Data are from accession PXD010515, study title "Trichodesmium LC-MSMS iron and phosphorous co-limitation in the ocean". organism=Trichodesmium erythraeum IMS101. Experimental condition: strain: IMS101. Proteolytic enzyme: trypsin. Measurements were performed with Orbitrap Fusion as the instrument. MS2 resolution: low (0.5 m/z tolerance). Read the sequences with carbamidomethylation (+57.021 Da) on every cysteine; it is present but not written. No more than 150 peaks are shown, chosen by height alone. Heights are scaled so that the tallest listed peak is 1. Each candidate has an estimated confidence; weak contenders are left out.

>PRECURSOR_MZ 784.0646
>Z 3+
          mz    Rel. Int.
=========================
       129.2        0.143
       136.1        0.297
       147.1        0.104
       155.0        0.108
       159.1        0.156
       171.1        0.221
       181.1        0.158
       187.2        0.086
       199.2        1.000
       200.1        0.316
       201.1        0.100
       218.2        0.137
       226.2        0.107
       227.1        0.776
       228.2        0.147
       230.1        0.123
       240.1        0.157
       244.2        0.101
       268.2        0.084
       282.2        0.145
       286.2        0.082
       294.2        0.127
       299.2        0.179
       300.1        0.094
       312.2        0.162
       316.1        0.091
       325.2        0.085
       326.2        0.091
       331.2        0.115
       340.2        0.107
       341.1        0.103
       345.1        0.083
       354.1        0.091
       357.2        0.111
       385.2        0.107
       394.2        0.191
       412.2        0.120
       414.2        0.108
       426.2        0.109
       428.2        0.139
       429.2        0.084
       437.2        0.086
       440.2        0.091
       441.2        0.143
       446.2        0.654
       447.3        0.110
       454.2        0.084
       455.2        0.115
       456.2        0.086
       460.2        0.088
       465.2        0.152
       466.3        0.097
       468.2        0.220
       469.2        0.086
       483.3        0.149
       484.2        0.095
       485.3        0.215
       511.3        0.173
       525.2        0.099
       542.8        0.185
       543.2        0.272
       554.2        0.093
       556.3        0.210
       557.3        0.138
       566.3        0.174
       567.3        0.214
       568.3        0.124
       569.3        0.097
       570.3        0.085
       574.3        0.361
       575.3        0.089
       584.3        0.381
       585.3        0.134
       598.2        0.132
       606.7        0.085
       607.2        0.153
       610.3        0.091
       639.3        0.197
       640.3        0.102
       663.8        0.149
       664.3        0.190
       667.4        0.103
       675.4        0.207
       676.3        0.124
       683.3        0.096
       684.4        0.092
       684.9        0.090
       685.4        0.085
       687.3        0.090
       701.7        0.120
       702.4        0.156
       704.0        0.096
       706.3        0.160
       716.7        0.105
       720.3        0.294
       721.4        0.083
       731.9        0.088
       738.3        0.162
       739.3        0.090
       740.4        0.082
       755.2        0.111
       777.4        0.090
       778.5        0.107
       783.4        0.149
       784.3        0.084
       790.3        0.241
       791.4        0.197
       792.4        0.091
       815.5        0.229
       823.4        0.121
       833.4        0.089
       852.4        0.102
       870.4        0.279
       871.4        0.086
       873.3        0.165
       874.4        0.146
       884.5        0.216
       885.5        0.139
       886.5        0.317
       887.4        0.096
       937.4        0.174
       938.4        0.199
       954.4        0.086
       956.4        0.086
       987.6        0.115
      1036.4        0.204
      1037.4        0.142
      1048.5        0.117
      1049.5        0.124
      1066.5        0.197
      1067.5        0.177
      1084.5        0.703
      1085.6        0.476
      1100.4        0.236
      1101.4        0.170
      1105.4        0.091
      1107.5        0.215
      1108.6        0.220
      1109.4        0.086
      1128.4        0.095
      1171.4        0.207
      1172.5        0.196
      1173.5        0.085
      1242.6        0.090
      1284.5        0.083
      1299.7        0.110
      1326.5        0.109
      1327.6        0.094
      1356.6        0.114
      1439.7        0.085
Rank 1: QAVWVPGLGSAIAYM[Oxidation]DTQDIAK
Est. probability: 0.99
Lower-ranked matches: none
Formula: C105H164N26O33S
Theoretical neutral mass: 2349.1675 Da
Precursor mass error: +1.9 ppm
Share of listed intensity explained: 25%
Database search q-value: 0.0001
Organism: Trichodesmium erythraeum
Observed mass: 2349.172 Da
Identified fragments: imm(Y) at 136.1; y1+ at 147.1; imm(W) at 159.1; y2+ at 218.2; b3+ at 299.2; y3+ at 331.2; y4-H2O+ at 428.2; y4+ at 446.2; y4+ M+1 at 447.3; b4-NH3+ at 468.2; b4-NH3+ M+1 at 469.2; b4+ at 485.3; y5-H2O+ or a5+ at 556.3; b5-H2O+ at 566.3; b5-NH3+ at 567.3; y5+ at 574.3; y5+ M+1 at 575.3; b5+ at 584.3; b5+ M+1 at 585.3; y6+ at 675.4; b7-H2O+ at 720.3; b7+ at 738.3; b7+ M+1 at 739.3; y7+ at 790.3; y8+ at 937.4; b11+ at 1066.5; y9+ at 1100.4; y9+ M+1 at 1101.4; y10+ at 1171.4; y11+ at 1284.5